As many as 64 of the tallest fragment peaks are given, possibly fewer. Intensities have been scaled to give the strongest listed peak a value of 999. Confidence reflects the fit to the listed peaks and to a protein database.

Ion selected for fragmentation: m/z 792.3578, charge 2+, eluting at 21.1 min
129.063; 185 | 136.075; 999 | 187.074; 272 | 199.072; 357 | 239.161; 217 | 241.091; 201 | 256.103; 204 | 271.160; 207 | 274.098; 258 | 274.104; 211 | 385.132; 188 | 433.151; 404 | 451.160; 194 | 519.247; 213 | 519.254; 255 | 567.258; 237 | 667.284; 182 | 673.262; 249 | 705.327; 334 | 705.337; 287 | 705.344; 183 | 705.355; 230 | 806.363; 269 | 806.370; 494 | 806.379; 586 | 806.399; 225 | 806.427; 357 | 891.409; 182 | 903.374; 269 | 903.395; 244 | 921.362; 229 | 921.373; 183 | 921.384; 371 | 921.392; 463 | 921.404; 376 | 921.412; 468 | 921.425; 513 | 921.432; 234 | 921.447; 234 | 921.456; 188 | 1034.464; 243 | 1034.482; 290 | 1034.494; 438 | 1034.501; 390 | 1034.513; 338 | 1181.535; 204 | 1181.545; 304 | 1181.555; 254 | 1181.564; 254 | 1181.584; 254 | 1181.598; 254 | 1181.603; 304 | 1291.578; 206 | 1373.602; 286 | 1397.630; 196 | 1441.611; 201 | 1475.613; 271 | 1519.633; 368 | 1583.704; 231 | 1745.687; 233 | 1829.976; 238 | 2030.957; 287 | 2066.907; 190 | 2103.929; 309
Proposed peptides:
* GESEFLDTWNRET [confident]
Modified residues: none | Formula: C68H98N18O26 | Calculated mass: 1582.6900 Da | Explained intensity: 19% | Bond coverage: 8 of 12 | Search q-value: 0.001 | Measured neutral mass: 1582.701 Da
Ions assigned: 519.254 [y4], 705.327 [y5], 806.379 [y6], 921.404 [y7], 1034.494 [y8], 1181.555 [y9], 1397.630 [y11], 187.074 [b2], 274.104 [b3], 903.395 [y7-H2O], 385.132 [b4-H2O], 1583.704 [parent]

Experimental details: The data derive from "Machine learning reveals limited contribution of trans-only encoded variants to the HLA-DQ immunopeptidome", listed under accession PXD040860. The biological material was derived from Homo sapiens. Conditions of this sample: run type: fraction series; strain: IHW09004; material: HLA-homozygous B lymphoblastoid cells; medium: RPMI with 15% fetal bovine serum and sodium pyruvate; extract: HLA-DQ-bound peptides (SPVL3 antibody affinity eluate); fraction: RP-HPLC fraction 22. The spectra come from peptides that were not subjected to protease digestion. Note that the instrument was TripleTOF 5600.